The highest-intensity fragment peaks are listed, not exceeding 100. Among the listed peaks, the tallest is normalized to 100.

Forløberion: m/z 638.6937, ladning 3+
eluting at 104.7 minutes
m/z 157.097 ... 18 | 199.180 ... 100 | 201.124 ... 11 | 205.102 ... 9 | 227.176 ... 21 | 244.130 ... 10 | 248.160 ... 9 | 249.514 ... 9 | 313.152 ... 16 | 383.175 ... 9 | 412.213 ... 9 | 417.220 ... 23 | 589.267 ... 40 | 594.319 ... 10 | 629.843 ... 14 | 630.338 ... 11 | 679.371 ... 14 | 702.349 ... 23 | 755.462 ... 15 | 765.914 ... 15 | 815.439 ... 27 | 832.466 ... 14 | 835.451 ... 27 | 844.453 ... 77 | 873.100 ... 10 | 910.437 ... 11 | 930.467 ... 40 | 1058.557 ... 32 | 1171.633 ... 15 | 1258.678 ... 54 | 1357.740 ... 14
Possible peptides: {"LIGTATVSLKDLIGDQNR": "99%"}
Molecular formula: C82H144N24O28 | Calculated mass: 1913.0582 Da | Cleavages seen: 10 of 17 | Protein match: Myoferlin (Myof, Q69ZN7) | Taxon: Mus musculus | Order taken from the database: G3-T6, G14-D15, Q16-R18
Explained peaks:
- 199.180: a(2)+
- 201.124: internal TV
- 227.176: b(2)+
- 244.130: internal KD
- 417.220: y(3)+
- 589.267: y(5)+
- 629.843: y(11)++
- 679.371: y(12)++
- 702.349: y(6)+
- 815.439: y(7)+
- 835.451: y(16)-H2O++
- 844.453: y(16)++
- 930.467: y(8)+
- 1058.557: y(9)+
- 1171.633: y(10)+
- 1258.678: y(11)+
- 1357.740: y(12)+

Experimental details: The sample was prepared from Mus musculus. Proteins were cut into peptides with trypsin. Instrument and fragmentation method: Orbitrap Exploris 480, HCD.